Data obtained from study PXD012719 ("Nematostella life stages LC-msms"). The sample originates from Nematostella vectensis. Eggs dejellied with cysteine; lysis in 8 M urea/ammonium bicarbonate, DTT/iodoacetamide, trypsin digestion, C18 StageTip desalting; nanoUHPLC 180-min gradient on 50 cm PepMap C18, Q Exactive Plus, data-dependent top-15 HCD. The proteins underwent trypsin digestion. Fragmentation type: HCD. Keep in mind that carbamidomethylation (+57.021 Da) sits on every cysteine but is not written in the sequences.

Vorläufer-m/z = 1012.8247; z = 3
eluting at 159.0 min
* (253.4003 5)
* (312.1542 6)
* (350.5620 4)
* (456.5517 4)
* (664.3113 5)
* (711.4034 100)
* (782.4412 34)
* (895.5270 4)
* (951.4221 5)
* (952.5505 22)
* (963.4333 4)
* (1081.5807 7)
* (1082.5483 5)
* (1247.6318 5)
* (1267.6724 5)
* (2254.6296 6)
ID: DTIFTNVAVTSDGDFWWEGLAPPAEGIK, probability 60%
Observed mass: 3035.452 Da
Annotation: 711.4034: y(7), 782.4412: y(8), 952.5505: y(10), 1081.5807: y(11), 312.1542: b(3)-H2O, 1267.6724: y(12), 895.5270: y(9)